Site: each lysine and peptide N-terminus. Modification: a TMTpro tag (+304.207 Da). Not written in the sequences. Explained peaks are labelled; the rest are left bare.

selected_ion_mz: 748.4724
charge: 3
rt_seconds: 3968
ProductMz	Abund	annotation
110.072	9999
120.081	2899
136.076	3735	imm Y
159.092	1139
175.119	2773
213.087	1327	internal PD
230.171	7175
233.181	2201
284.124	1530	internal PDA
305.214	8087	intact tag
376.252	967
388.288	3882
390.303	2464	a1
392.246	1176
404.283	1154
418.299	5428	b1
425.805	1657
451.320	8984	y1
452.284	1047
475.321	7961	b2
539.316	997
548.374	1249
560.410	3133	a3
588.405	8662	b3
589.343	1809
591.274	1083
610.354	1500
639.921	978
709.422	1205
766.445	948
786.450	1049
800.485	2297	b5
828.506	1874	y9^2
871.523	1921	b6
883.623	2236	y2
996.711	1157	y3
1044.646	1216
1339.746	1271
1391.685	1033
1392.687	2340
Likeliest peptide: LGIPDAVNYIKK (0.99)
Mods: only the fixed ones; Molecular formula: C86[13C]21H178N18[15N]6O26; Backbone bonds with an ion: 8 of 11; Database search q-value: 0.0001; From protein: E3 UFM1-protein ligase 1 (Ufl1, Q8CCJ3); Residues whose order the peaks leave open: P4-D5, V7-Y9

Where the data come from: The sample was prepared from Mus musculus. The study examines how protein solubility changes in mouse liver with age, profiling soluble and insoluble (insolubilome) protein fractions. Liver tissue fractions from mice of different ages were TMT 18-plex labelled, pooled and fractionated, so each run holds all conditions. Conditions of this sample: run type: fraction series; material: liver; fraction: 15. Proteins were subjected to digestion with trypsin. The peptide ions were fragmented by HCD; the mass spectrometer was Orbitrap Exploris 480.